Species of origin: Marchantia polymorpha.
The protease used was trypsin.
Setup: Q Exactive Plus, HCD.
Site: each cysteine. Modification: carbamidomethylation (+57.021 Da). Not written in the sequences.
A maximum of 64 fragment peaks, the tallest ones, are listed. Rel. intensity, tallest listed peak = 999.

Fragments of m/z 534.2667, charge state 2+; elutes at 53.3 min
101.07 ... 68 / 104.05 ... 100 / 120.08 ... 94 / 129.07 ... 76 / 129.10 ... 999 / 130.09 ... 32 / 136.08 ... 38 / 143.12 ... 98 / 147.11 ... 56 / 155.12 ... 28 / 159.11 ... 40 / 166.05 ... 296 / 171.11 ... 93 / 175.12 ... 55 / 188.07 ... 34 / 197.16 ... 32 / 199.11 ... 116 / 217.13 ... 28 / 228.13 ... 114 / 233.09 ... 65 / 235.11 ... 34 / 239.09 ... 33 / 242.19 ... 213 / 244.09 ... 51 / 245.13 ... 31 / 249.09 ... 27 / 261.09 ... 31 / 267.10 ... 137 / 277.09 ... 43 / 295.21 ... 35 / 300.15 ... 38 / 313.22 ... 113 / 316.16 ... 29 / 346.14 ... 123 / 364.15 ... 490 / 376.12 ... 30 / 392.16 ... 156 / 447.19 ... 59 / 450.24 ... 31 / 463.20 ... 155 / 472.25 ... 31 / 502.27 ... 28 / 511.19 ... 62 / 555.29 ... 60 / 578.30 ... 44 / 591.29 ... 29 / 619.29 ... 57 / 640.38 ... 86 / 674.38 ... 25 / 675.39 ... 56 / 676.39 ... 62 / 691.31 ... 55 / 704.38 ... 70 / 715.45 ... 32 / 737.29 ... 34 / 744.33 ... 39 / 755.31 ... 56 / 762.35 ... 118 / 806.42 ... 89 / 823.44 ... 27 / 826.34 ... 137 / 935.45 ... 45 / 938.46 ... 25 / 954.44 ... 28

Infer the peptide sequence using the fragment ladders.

The precursor ion (m/z 534.2667, charge 2+) has a neutral mass of 1066.519 Da.

y fragments, read from the C-terminus, starting with one water and one proton (19.018):
y1 166.05: +147.03 = M(+15.99)
y2 267.10: +101.05 = T
y3 364.15: +97.05 = P
y4 511.19: +147.04 = M(+15.99)
y6 755.31: +244.12 = possibly F + P, or L/I + M (order not shown)
y7 826.34: +71.03 = A
y8 954.44: +128.10 = K
Last y ion to whole peptide (MH+): 113.09 = L/I

b ladder, starting at 1.007 for a proton, read from the N-terminus:
b2 242.19: +241.18 = possibly K + L/I (order not shown)
b3 313.22: +71.03 = A
b 704.38: +391.16 = an unread stretch
End of the b ladder to MH+ - H2O: 345.14 = an unread stretch

Reading, N- to C-terminus: LKA{244.12}M[+15.9949]PTM[+15.9949] (unresolved stretches are given as masses). Leu and Ile weigh the same, so both are written L.

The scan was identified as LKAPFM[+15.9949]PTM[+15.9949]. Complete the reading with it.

The gap of 244.12 is PF, calculated 244.121.
Its calculated mass is 1066.519 Da, and the precursor gives 1066.519.

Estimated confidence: 99%
Matched peaks:
104.05	Imm-M
120.08	Imm-F
166.05	y1
242.19	b2
249.09	y2-H2O
267.10	y2
295.21	b3-H2O
300.15	y3-CH4SO
313.22	b3
316.16	int APF
346.14	y3-H2O
364.15	y3
392.16	int PFM[+15.9949]
447.19	y4-CH4SO
463.20	int APFM[+15.9949]
502.27	parent-CH4SO^2+
511.19	y4
640.38	b6-CH4SO
676.39	a6
691.31	y6-CH4SO
704.38	b6
737.29	y6-H2O
755.31	y6
762.35	y7-CH4SO
826.34	y7
954.44	y8
Apparently also in the isolation window: MEDLQQFR (2+, m/z 533.75): y1 175.12, b2 261.09, b3 376.12, y3 450.24, y4 578.30, y6 806.42, y7 935.45